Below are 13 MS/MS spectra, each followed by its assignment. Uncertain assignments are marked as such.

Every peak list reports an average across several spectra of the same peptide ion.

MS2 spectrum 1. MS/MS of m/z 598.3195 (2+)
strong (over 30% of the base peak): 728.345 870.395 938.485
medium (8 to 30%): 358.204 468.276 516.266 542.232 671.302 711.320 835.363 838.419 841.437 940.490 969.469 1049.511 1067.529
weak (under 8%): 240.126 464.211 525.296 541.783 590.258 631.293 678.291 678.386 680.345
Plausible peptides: {"KEPLPDSAPNK": 0.99}
Ions assigned:
y(3) +PNK: 358.204
y(5) +SA: 516.266
y(6) +D: 631.293
y(7) +P: 728.345
y(8) +L: 841.437
y(9) +P: 938.485
y(10) +E: 1067.529
b(4): 468.276
b(6) +PD: 680.345
b(8) +SA: 838.419
b(10) +PN: 1049.511
y(7)-NH3: 711.320
b(2)-H2O: 240.126

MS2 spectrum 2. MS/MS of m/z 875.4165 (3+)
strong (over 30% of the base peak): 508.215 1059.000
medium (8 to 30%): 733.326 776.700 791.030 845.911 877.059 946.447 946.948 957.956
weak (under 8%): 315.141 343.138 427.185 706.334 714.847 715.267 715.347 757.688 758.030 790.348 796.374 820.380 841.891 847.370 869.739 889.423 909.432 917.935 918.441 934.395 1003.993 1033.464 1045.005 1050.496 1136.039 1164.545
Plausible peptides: {"HSLPGWTVQGHVEYVSGGPQPGGMF": 0.90}
Ions assigned:
y(5): 508.215
y(7) +PQ: 733.326
y(8) +G: 790.348
y(9) +G: 847.370
y(10) +S: 934.395
y(11) +V: 1033.464
b(13)^2+: 714.847
b(14)^2+ +Y: 796.374
b(15)^2+ +V: 845.911
b(16)^2+ +S: 889.423
b(17)^2+ +G: 917.935
b(18)^2+ +G: 946.447
b(20)^2+ +PQ: 1059.000
b(22)^2+ +PG: 1136.039
b(23)^2+ +G: 1164.545
b(13)-NH3^2+: 706.334
b(17)-NH3^2+: 909.432
b(20)-NH3^2+: 1050.496
precursor-NH3^3+: 869.739
internal PGGM: 343.138
b(13)^2+ 13C: 715.347
b(17)^2+ 13C: 918.441
b(18)^2+ 13C: 946.948

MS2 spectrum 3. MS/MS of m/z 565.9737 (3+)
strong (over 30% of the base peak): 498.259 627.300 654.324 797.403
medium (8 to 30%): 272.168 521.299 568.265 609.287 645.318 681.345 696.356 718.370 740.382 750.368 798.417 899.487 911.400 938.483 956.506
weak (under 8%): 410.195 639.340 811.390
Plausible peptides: {"LFKPPASGTGLEPEPR": 0.90}
Ions assigned:
y(2) +PR: 272.168
y(4) +PE: 498.259
y(5) +E: 627.300
y(6) +L: 740.382
y(7) +G: 797.403
y(13)^2+: 654.324
y(14)^2+ +K: 718.370
b(9): 899.487
b(10) +G: 956.506
y(5)-H2O: 609.287
y(13)-H2O^2+: 645.318
b(13)-H2O^2+: 639.340
internal PPASG: 410.195
y(7) 13C: 798.417

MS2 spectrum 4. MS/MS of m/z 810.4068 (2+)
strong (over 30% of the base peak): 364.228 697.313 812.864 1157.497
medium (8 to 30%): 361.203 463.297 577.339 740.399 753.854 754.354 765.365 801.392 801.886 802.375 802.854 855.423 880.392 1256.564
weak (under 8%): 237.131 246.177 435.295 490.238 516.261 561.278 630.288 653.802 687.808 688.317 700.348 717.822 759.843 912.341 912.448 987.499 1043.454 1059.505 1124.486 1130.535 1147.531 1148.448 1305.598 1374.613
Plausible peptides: {"IIHVNYDGFAEDVK": 0.99}
Ions assigned:
y(2) +VK: 246.177
y(3) +D: 361.203
y(4) +E: 490.238
y(5) +A: 561.278
y(7) +GF: 765.365
y(8) +D: 880.392
y(9) +Y: 1043.454
y(10) +N: 1157.497
y(11) +V: 1256.564
y(12)^2+ +H: 697.313
y(13)^2+ +I: 753.854
b(3) +IIH: 364.228
b(4) +V: 463.297
b(5) +N: 577.339
b(6) +Y: 740.399
b(7) +D: 855.423
b(8) +G: 912.448
b(9) +F: 1059.505
b(10) +A: 1130.535
b(11)^2+ +E: 630.288
b(12) +D: 1374.613
b(12)^2+: 687.808
y(12)-H2O^2+: 688.317
a(4): 435.295
precursor-H2O^2+: 801.392
precursor-NH3^2+: 801.886
internal HV: 237.131
y(13)^2+ 13C: 754.354
precursor-NH3^2+ 13C: 802.375

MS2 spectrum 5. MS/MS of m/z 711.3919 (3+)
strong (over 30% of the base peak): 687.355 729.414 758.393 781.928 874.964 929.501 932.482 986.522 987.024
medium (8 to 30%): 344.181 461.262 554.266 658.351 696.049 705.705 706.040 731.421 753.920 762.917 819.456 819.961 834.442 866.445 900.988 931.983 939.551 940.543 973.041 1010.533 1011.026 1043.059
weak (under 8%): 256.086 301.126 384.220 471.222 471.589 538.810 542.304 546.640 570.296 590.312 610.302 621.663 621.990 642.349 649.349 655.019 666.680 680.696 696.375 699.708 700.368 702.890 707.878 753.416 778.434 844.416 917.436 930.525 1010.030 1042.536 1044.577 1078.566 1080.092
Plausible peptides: {"IGVNWGTQLSHPLPASTVVR": 0.90}
Ions assigned:
y(7): 729.414
y(9) +PL: 939.551
y(10)^2+ +H: 538.810
y(13)^2+ +QLS: 702.890
y(14)^2+ +T: 753.416
y(15)^2+ +G: 781.928
y(16)^2+ +W: 874.964
y(17)^2+ +N: 931.983
y(17)^3+: 621.663
y(19)^2+ +GV: 1010.030
b(4): 384.220
b(5) +W: 570.296
y(16)-NH3^2+: 866.445
a(5): 542.304
precursor-NH3^3+: 705.705
y(17)^3+ 13C: 621.990
precursor-NH3^3+ 13C: 706.040
y(17)^2+ 13C: 932.482
y(9) 13C: 940.543
y(19)^2+ 13C: 1010.533
y(19)^2+ 13C2: 1011.026

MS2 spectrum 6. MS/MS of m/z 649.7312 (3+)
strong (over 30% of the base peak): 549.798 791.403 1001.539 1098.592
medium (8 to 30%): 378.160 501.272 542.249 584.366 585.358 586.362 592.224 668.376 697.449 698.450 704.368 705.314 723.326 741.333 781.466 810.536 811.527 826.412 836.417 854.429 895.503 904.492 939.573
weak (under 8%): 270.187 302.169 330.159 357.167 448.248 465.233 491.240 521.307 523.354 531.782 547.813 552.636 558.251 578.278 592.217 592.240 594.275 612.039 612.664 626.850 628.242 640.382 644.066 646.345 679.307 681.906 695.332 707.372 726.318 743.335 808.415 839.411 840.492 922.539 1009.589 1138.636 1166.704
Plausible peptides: {"IRPPGFINLQ[Deamidated]ILPQLVK": 0.55, "IRPPGFINLQILPQ[Deamidated]LVK": 0.40}
Ions assigned (top candidate):
y(5): 584.366
y(6) +L: 697.449
y(7) +I: 810.536
y(8) +Q[Deamidated]: 939.573
y(10) +NL: 1166.704
y(11)^2+ +I: 640.382
b(2) +IR: 270.187
b(5) +PPG: 521.307
b(6) +F: 668.376
b(7) +I: 781.466
b(8) +N: 895.503
b(8)^2+: 448.248
y(8)-NH3: 922.539

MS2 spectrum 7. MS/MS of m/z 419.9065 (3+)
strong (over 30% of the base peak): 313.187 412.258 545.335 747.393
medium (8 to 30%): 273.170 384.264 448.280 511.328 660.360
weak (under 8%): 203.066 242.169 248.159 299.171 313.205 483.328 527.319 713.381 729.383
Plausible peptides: {"LAQVVSDPSLTK": 0.99}
Ions assigned:
y(2) +TK: 248.159
y(4) +SL: 448.280
y(5) +P: 545.335
y(5)^2+: 273.170
y(6) +D: 660.360
y(7) +S: 747.393
b(3) +LAQ: 313.187
b(4) +V: 412.258
b(5) +V: 511.328
b(7) +SD: 713.381
y(5)-H2O: 527.319
y(7)-H2O: 729.383
a(4): 384.264
a(5): 483.328
internal SD: 203.066
internal AQV: 299.171

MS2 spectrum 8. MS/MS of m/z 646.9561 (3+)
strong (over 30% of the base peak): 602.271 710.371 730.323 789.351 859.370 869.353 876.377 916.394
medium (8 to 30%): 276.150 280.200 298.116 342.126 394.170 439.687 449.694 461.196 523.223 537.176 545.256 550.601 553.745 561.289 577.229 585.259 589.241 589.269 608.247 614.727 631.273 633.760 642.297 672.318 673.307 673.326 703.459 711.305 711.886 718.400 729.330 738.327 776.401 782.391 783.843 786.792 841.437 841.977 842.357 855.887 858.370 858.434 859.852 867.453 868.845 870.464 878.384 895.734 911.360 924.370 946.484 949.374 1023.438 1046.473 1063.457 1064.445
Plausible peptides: {"KDMLDWSFGEGAGPDEGK": 0.90}
Ions assigned:
y(5): 545.256
y(6) +G: 602.271
y(7) +A: 673.307
y(8) +G: 730.323
y(9) +E: 859.370
y(10) +G: 916.394
y(11) +F: 1063.457
b(6): 789.351
b(7) +S: 876.377
b(8) +F: 1023.438
b(11)^2+ +GEG: 633.760
y(9)-NH3: 842.357
y(10)-H2O^2+: 449.694
y(11)-H2O^2+: 523.223
b(5)-H2O: 585.259
b(7)-H2O: 858.370
b(16)-NH3^2+: 859.852
internal PDE: 342.126
y(11) 13C: 1064.445

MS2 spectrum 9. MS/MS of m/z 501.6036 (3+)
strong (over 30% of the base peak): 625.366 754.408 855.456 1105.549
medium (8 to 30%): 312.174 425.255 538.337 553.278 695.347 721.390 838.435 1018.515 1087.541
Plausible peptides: {"LGGGISYTESLLHR": 0.99}
Ions assigned:
y(2) +HR: 312.174
y(3) +L: 425.255
y(4) +L: 538.337
y(5) +S: 625.366
y(6) +E: 754.408
y(7) +T: 855.456
y(8) +Y: 1018.515
y(9) +S: 1105.549
y(9)^2+: 553.278
y(13)^2+: 695.347
y(7)-NH3: 838.435
y(9)-H2O: 1087.541

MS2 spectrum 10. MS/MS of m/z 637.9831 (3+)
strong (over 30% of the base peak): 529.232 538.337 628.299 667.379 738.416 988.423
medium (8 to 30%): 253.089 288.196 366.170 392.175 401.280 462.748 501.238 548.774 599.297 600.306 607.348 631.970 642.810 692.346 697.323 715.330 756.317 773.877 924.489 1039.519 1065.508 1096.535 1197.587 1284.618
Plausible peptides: {"HDIYVSTGDWAEHLLR": 0.99}
Ions assigned:
y(2) +LR: 288.196
y(3) +L: 401.280
y(4) +H: 538.337
y(5) +E: 667.379
y(6) +A: 738.416
y(7) +W: 924.489
y(7)^2+: 462.748
y(8) +D: 1039.519
y(9) +G: 1096.535
y(9)^2+: 548.774
y(10) +T: 1197.587
y(10)^2+: 599.297
y(11) +S: 1284.618
y(11)^2+: 642.810
y(12)^2+ +V: 692.346
y(13)^2+ +Y: 773.877
b(2) +HD: 253.089
b(3) +I: 366.170
b(4) +Y: 529.232
b(5) +V: 628.299
b(6) +S: 715.330
b(9) +TGD: 988.423
b(13)^2+: 756.317
b(6)-H2O: 697.323
a(4): 501.238
a(5): 600.306
precursor-H2O^3+: 631.970
internal DIY: 392.175

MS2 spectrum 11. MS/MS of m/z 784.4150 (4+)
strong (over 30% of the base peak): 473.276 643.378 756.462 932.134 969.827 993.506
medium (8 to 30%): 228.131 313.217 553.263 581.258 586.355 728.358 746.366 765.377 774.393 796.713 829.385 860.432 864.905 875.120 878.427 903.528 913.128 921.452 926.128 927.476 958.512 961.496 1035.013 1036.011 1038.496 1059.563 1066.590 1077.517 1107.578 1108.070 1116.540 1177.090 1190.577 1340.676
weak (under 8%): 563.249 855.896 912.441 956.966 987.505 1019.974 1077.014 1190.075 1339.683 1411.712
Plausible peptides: {"GVAIGN[Deamidated]GLTHPVAQVATHADSAYFLGLLNAR": 0.95}
Ions assigned:
y(4): 473.276
y(5) +L: 586.355
y(6) +G: 643.378
y(7) +L: 756.462
y(8) +F: 903.528
y(9) +Y: 1066.590
y(12) +DSA: 1339.683
y(14)^2+ +HA: 774.393
y(16)^2+ +AT: 860.432
y(21)^2+: 1107.578
y(26)^3+: 913.128
y(27)^3+ +G: 932.134
y(28)^3+ +I: 969.827
y(29)^3+ +A: 993.506
b(3) +GVA: 228.131
b(22)^2+: 1035.013
b(23)^2+ +Y: 1116.540
b(24)^2+ +F: 1190.075
b(30)^3+: 987.505
y(21)^2+ 13C: 1108.070
b(24)^2+ 13C: 1190.577
y(12) 13C: 1340.676

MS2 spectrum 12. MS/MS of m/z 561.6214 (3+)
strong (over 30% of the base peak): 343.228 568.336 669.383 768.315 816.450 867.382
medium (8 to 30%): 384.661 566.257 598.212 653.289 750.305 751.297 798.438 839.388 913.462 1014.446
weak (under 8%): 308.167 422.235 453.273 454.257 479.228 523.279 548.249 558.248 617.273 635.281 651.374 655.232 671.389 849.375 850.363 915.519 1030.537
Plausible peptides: {"LGHGNSSDVFTPQPVK": 0.99}
Ions assigned:
y(3) +PVK: 343.228
y(5) +PQ: 568.336
y(6) +T: 669.383
y(7) +F: 816.450
y(8) +V: 915.519
y(9) +D: 1030.537
b(3) +LGH: 308.167
b(5) +GN: 479.228
b(6) +S: 566.257
b(7) +S: 653.289
b(8) +D: 768.315
b(8)^2+: 384.661
b(9) +V: 867.382
b(10) +F: 1014.446
b(11)^2+ +T: 558.248
y(4)-H2O: 453.273
y(4)-NH3: 454.257
y(6)-H2O: 651.374
y(7)-H2O: 798.438
b(6)-H2O: 548.249
b(7)-H2O: 635.281
b(8)-H2O: 750.305
b(9)-H2O: 849.375
b(9)-NH3: 850.363
a(9): 839.388
internal PQPV: 422.235
b(8)-H2O 13C: 751.297

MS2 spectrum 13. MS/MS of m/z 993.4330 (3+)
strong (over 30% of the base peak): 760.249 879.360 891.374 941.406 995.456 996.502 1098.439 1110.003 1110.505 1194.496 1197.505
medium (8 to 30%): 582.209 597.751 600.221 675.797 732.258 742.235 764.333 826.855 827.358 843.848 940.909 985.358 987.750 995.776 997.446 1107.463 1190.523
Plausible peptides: {"GYESYC[Carbamidomethyl]PQLVETSNGVSLDDDDGGATTK": 0.90}
Ions assigned:
y(8): 764.333
y(9) +D: 879.360
y(11) +LD: 1107.463
y(12) +S: 1194.496
y(12)^2+: 597.751
y(14)^2+ +GV: 675.797
y(17)^2+ +TSN: 826.855
y(18)^2+ +E: 891.374
y(19)^2+ +V: 940.909
y(20)^2+ +L: 997.446
y(22)^2+ +PQ: 1110.003
b(5): 600.221
b(6) +C[Carbamidomethyl]: 760.249
b(8) +PQ: 985.358
b(9) +L: 1098.439
b(10) +V: 1197.505
b(5)-H2O: 582.209
b(6)-H2O: 742.235
a(6): 732.258
precursor-NH3^3+: 987.750
y(17)^2+ 13C: 827.358
y(19)^2+ 13C: 941.406
y(22)^2+ 13C: 1110.505

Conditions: Sampled organism(s): Zea mays. Fragmentation was done with CID.